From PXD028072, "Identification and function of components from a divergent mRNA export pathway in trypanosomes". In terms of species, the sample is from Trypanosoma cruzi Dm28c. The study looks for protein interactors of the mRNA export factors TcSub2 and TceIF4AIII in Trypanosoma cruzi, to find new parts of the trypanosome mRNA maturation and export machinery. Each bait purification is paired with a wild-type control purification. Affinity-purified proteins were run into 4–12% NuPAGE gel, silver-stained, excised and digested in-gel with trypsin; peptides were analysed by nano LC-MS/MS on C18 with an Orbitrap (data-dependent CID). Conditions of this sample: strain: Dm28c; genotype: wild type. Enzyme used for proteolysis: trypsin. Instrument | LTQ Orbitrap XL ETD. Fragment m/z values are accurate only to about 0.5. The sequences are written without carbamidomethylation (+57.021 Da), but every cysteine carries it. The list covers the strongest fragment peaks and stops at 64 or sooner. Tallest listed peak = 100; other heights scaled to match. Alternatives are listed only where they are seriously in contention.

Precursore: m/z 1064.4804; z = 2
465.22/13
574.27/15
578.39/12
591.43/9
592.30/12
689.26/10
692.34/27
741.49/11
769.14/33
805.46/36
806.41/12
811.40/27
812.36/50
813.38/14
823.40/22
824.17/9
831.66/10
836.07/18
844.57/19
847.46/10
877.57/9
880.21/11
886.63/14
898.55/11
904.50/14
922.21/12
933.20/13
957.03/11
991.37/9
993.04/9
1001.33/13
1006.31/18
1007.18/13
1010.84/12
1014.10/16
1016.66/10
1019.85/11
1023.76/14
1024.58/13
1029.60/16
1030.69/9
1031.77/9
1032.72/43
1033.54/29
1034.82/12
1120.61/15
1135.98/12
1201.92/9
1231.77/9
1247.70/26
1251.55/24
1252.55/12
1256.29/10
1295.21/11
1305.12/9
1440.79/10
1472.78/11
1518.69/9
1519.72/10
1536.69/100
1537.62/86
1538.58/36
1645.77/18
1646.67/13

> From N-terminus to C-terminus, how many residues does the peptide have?
It has 21 residues.

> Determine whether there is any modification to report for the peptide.
Yes, the peptide is modified: oxidation on M7 and oxidation on M19.

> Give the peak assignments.
y_4 = 465.22, y_5 +L = 578.39, y_6 +N = 692.34, y_7 +L = 805.46, y_8 +V = 904.50, y_10 +DT = 1120.61, y_11 +M = 1251.55, y_14 +PGM = 1536.69, y_14++ = 769.14, y_18++ = 957.03, b_7 = 592.30, b_8 +P = 689.26, y_14-H2O = 1518.69, y_14-NH3 = 1519.72, b_7-H2O = 574.27, b_17-H2O = 1645.77, y_7 isotope = 806.41, y_11 isotope = 1252.55, y_14 isotope = 1537.62, b_17-H2O isotope = 1646.67

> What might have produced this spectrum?
SGAAASM(ox)PGMMDTVLNLGM(ox)NK
Confidence: confident, 99%

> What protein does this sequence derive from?
pyruvate, phosphate dikinase (TCDM_00696, V5BBD4), residues 98 to 118.

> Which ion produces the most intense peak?
The peak at m/z 1536.69 is the ion y_14, which here means the last 14 residues (PGMMDTVLNLGMNK), charge 1+.

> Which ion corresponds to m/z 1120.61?
The annotation at m/z 1120.61 is y_10, which stands for the last 10 residues (DTVLNLGMNK), charge 1+.

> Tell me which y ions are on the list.
y4, y5, y6, y7, y8, y10, y11, y14 and y18.